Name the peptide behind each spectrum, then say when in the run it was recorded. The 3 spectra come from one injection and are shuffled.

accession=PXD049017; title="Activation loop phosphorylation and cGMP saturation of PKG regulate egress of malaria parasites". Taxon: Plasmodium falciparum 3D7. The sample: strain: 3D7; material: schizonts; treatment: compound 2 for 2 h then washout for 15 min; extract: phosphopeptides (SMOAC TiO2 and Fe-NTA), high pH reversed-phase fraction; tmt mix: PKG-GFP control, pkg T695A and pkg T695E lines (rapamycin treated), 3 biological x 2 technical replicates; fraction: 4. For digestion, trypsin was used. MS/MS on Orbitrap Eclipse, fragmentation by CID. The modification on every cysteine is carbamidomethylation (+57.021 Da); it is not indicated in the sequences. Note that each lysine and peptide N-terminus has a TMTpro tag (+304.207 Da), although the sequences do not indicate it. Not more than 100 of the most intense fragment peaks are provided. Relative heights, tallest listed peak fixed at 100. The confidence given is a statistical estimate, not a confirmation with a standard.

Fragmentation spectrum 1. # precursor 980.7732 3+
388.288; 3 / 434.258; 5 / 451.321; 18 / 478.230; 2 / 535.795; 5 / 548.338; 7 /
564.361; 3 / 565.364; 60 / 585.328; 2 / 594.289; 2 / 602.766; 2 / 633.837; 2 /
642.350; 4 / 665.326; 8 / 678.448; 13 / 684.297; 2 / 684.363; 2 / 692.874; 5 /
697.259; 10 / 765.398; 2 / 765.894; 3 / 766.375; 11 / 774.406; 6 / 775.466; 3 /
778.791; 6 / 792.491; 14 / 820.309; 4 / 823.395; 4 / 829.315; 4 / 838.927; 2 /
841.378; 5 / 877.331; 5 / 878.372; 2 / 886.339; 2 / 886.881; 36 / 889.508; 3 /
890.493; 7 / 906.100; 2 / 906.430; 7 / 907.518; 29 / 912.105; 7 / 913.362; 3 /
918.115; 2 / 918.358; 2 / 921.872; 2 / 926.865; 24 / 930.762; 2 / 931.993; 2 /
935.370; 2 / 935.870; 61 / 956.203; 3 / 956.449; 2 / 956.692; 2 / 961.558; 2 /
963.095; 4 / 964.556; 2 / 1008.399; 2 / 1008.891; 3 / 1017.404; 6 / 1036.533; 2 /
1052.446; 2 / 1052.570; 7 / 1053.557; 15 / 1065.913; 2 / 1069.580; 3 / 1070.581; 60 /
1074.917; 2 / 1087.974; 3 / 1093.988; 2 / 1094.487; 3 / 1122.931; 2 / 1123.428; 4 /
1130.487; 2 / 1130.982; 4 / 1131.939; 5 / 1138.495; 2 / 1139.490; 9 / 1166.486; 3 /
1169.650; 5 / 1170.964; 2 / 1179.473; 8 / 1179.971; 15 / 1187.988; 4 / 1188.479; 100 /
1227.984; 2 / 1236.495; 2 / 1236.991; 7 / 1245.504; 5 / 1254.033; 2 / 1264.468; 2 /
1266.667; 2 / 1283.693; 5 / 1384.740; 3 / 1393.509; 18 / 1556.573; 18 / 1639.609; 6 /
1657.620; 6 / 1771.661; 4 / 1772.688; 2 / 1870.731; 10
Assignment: ECATGCS[+79.9663]NEYTNVYDNLNK
ID confidence: very strong, 99%
Explained peaks:
1070.581 y6
565.364 y2
907.518 y5
1556.573 b10
451.321 y1
1393.509 b9
1053.557 y6-NH3
792.491 y4
678.448 y3
766.375 b4
1870.731 b13
665.326 b3
890.493 y5-NH3
548.338 y2-NH3
1052.570 y6-H2O
1657.620 b11
774.406 y10++
1639.609 b11-H2O
692.874 y9++
1283.693 y8
1169.650 y7
434.258 b1
535.795 y6++
823.395 b5
642.350 y8++
1771.661 b12
1384.740 y9
775.466 y4-NH3
765.894 y10-NH3++
1166.486 b8-H3PO4
889.508 y5-H2O
1087.974 y15++
633.837 y8-NH3++
1138.495 y16++
1264.468 b8
594.289 b2
478.230 internal YTNV
585.328 y7++
684.363 y9-NH3++
1052.446 b7-H3PO4
1266.667 y8-NH3
765.398 y10-H2O++
1254.033 y18++
838.927 y11++
RT: 91.7 min

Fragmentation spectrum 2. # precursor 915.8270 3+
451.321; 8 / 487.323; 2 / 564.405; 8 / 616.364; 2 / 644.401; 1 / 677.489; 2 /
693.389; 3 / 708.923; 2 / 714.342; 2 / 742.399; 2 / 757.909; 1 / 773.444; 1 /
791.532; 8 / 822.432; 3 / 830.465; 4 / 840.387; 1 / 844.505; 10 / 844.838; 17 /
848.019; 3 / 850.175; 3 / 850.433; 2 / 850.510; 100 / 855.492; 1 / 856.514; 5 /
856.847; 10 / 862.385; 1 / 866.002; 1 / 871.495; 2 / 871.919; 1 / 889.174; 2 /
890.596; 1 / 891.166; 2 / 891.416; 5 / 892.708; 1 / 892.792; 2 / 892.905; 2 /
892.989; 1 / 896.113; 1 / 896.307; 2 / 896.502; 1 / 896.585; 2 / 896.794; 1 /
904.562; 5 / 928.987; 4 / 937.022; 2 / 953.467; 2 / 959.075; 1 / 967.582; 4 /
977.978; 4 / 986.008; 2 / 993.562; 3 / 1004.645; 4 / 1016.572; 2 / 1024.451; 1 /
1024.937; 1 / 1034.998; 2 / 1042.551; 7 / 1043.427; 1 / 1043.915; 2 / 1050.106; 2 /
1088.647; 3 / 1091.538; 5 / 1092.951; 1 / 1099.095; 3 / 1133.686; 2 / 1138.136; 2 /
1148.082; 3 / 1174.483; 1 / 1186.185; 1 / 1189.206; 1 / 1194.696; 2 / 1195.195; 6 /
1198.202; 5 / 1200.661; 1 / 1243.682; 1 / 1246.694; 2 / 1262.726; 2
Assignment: S[+79.9663]LEGS[+79.9663]LKEENVNILK
ID confidence: very strong, 99%
Explained peaks:
564.405 y2
791.532 y4
451.321 y1
1042.551 b13-H3PO4++
1091.538 b13++
904.562 y10++
977.978 b11++
1004.645 y6
928.987 b11-H3PO4++
967.582 y12-H3PO4++
1148.082 b14++
693.389 b7-H3PO4++
848.019 y9++
822.432 b9-H3PO4++
1099.095 b14-H3PO4++
1088.647 y14-H3PO4++
1262.726 y8
714.342 b3
677.489 y3
616.364 b3-H3PO4
986.008 b12-H3PO4++
1016.572 y12++
1133.686 y7
1034.998 b12++
487.323 b2-H3PO4
953.467 b6-H3PO4
757.909 b8-H3PO4++
890.596 y5
840.387 b5-H3PO4
RT: 109.4 min

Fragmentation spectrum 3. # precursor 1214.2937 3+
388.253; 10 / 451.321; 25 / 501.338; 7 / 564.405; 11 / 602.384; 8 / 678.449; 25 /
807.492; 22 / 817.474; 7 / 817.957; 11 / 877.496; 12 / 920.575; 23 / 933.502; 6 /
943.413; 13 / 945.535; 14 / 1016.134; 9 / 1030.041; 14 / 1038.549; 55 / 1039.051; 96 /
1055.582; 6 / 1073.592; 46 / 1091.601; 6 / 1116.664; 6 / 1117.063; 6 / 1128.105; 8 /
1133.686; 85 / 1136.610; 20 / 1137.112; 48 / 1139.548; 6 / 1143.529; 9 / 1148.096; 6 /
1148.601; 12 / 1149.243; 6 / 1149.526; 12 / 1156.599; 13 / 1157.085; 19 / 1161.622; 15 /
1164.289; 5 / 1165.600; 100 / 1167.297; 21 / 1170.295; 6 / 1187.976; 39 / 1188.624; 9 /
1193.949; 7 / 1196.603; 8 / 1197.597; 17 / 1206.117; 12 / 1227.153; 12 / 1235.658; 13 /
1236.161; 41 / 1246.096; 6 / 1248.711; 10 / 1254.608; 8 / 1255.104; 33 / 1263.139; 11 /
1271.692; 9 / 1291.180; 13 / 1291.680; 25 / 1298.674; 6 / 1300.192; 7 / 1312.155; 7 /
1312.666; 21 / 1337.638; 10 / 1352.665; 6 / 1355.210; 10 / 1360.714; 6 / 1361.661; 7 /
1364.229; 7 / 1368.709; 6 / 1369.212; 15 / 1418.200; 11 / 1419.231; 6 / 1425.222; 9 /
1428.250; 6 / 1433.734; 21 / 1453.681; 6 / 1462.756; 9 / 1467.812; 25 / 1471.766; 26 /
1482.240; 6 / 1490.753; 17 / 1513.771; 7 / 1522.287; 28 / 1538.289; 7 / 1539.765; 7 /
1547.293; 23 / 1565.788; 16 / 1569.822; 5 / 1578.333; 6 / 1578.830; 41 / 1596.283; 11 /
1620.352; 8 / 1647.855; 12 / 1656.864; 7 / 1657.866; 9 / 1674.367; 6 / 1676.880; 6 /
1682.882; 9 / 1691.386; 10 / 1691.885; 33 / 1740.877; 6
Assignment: T[+79.9663]LTSQQQPTPVPNTERTEDNVIENLK
ID confidence: strong, 85%
Alternative assignments: TLTS[+79.9663]QQQPTPVPNTERTEDNVIENLK (very weak, 5%); TLT[+79.9663]SQQQPTPVPNTERTEDNVIENLK (very weak, 5%)
The fragments leave the site open.
Explained peaks (first sequence):
1039.051 y15++ M+1
1133.686 y7
1038.549 y15++
1137.112 y17++ M+1
1073.592 b7-H3PO4
1291.680 y20-NH3++ M+1
678.449 y3
451.321 y1
1467.812 b11-H3PO4
920.575 y5
807.492 y4
1136.610 y17++
1565.788 b11
1369.212 b22-H3PO4++ M+1
945.535 b6-H3PO4
1030.041 y15-NH3++
1291.180 y20-NH3++
1235.658 y19++
1148.601 b18-H3PO4++ M+1
1227.153 y19-NH3++
817.957 y11++
564.405 y2
1355.210 y21-NH3++
1248.711 y8
1462.756 y23-NH3++
1271.692 b9-H3PO4
1254.608 b19++
1128.105 y17-NH3++
602.384 b3-H3PO4
501.338 b2-H3PO4
817.474 b5-H3PO4
1578.333 y25++
1116.664 y7-NH3
1368.709 b22-H3PO4++
1419.231 y22-NH3++
1148.096 b18-H3PO4++
1246.096 b19-NH3++
1569.822 y25-NH3++
RT: 95.4 min